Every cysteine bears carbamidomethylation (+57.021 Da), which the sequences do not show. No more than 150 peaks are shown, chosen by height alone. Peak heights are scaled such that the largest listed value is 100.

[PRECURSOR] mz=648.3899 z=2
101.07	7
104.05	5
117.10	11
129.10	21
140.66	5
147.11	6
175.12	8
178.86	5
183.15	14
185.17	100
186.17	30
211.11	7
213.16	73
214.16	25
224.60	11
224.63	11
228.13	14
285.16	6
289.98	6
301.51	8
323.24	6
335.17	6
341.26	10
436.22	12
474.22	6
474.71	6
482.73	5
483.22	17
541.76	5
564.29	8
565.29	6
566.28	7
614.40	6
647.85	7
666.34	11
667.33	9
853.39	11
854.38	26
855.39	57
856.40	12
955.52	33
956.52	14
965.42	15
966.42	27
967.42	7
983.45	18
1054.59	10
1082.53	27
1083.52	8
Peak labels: 175.12 (y1), 323.24 (b3-H2O), 341.26 (b3), 614.40 (y6), 955.52 (y9), 956.52 (y9 13C), 1054.59 (y10)
Possible peptides: {"KIVPEDAGVIVR": "90%"}
Modifications: none | Molecular formula: C58H102N16O17 | Monoisotopic mass: 1294.7609 Da | Precursor mass error: +3.4 ppm | Backbone bonds with an ion: 4 of 11 | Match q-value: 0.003 | Source protein: Rne/Rng family ribonuclease (OGH68_11815, A0ABY6I5J3) | Organism: Streptomyces peucetius | Neutral mass: 1294.765 Da

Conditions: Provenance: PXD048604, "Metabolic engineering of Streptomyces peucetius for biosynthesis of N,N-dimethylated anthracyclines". organism=Streptomyces peucetius subsp. caesius. Protease: trypsin. Fragment spectra were generated by HCD and measured on Q Exactive HF.